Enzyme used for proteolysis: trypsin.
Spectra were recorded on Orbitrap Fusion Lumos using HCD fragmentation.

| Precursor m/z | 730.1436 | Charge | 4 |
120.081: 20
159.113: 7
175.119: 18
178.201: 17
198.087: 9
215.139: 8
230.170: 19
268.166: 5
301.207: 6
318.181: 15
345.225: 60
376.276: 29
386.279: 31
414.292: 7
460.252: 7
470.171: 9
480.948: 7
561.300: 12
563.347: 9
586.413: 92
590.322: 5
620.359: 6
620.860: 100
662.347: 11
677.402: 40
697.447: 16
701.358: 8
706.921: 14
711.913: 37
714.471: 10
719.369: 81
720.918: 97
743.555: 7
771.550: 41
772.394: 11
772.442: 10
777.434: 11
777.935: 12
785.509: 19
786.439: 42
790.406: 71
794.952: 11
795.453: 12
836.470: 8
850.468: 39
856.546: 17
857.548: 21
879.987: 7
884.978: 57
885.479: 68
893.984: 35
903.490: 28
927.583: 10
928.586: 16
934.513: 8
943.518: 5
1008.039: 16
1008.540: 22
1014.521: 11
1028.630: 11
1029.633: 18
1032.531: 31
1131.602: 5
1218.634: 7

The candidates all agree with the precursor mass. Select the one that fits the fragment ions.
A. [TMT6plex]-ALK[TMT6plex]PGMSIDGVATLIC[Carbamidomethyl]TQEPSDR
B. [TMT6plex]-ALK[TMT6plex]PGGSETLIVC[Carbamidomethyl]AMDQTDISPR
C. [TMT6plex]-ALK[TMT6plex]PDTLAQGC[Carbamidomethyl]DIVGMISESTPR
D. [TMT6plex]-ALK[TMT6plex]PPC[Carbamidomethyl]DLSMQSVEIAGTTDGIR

[TMT6plex]-ALK[TMT6plex]PPC[Carbamidomethyl]DLSMQSVEIAGTTDGIR, listed as D. Matched fragment ions of the b and y series: 5 for A, 6 for B, 6 for C and 24 for D.

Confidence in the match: 99%
Marked peaks: 175.12 = y1+; 230.17 = cleaved tag; 301.21 = b1+; 345.23 = y3+; 386.28 = b3++; 414.29 = b2+; 460.25 = y4+; 470.17 = internal PPC[Carbamidomethyl]D; 561.30 = y5+; 563.35 = b6++; 620.86 = b7++; 662.35 = y6+; 677.40 = b8++; 701.36 = y7-H2O+; 711.91 = b9-H2O++; 719.37 = y7+; 720.92 = b9++; 743.56 = a3+; 771.55 = b3+; 772.39 = y8-H2O+; 777.43 = b10-H2O++; 777.94 = b10-H2O++ M+1; 786.44 = b10++; 790.41 = y8+; 850.47 = b11++; 884.98 = b12-H2O++; 885.48 = y9-H2O+; 893.98 = b12++; 903.49 = y9+; 934.51 = b13-H2O++; 943.52 = b13++; 1008.04 = b14++; 1008.54 = b14++ M+1; 1014.52 = y10-H2O+; 1032.53 = y10+; 1131.60 = y11+; 1218.63 = y12+